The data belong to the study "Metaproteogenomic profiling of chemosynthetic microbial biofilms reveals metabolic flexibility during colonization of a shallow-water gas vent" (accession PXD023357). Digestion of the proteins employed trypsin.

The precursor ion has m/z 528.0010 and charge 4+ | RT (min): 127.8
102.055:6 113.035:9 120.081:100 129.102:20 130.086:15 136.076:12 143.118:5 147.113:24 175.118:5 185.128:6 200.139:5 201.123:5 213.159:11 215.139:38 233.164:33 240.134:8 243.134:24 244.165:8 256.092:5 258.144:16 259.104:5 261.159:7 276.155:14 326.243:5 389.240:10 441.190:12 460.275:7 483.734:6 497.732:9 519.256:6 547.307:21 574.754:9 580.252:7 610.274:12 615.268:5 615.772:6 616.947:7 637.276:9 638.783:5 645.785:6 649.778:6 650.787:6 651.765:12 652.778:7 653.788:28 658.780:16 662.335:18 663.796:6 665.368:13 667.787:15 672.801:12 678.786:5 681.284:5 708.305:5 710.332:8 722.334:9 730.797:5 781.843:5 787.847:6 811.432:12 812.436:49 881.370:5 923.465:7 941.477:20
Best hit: FLGNSFVASGGTASLDSAIEK + a calcium ion in place of two protons (+37.947 Da) (site open)
Certainty: 0.90
Peak labels:
* 102.06 = imm(E)
* 120.08 = imm(F)
* 129.10 = y1-H2O
* 130.09 = y1-NH3
* 147.11 = y1
* 233.16 = a2
* 258.14 = y2-H2O
* 259.10 = int GNS
* 261.16 = b2
* 276.16 = y2
* 389.24 = y3
* 460.28 = y4
* 519.26 = b5
* 547.31 = y5
* 637.28 = y13^2
* 663.80 = y14-H2O^2
* 672.80 = y14^2
* 722.33 = y15^2
* 923.47 = b9